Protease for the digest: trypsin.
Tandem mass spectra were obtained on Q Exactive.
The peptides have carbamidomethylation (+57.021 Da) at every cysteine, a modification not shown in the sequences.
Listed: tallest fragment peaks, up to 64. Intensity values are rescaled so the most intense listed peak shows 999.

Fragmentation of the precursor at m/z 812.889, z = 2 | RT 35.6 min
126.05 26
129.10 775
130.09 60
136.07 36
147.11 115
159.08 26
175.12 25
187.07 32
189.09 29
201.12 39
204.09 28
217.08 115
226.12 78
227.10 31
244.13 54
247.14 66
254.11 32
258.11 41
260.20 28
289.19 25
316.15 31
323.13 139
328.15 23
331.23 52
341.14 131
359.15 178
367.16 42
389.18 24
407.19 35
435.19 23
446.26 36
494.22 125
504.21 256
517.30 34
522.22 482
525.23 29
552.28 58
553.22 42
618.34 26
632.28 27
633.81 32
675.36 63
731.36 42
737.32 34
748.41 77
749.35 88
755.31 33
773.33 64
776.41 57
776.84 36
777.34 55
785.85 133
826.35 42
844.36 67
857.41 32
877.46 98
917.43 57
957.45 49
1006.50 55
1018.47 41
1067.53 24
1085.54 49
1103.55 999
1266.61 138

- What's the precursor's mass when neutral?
  1623.763 Da, i.e. (m/z − 1.00728) × 2.

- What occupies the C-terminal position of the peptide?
  K (lysine).

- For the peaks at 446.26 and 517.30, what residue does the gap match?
  The gap comes to 71.04. The residue that fits is alanine (A), residue mass 71.04.

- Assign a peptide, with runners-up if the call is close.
  * DDKYPETTGTADAIK: 98%

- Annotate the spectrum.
  129.10 -> y1-H2O, 130.09 -> y1-NH3, 136.07 -> imm Y, 147.11 -> y1, 159.08 -> int TG, 187.07 -> int AD, 227.10 -> int PE, 244.13 -> int DK, 258.11 -> int ADA, 260.20 -> y2, 328.15 -> int PET, 331.23 -> y3, 341.14 -> b3-H2O, 359.15 -> b3, 407.19 -> int DKY, 446.26 -> y4, 494.22 -> a4, 504.21 -> b4-H2O, 517.30 -> y5, 522.22 -> b4, 552.28 -> y11^2, 618.34 -> y6, 633.81 -> y12^2, 675.36 -> y7, 776.41 -> y8, 877.46 -> y9, 1006.50 -> y10, 1085.54 -> y11-H2O, 1103.55 -> y11, 1266.61 -> y12

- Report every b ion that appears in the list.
  b3 and b4.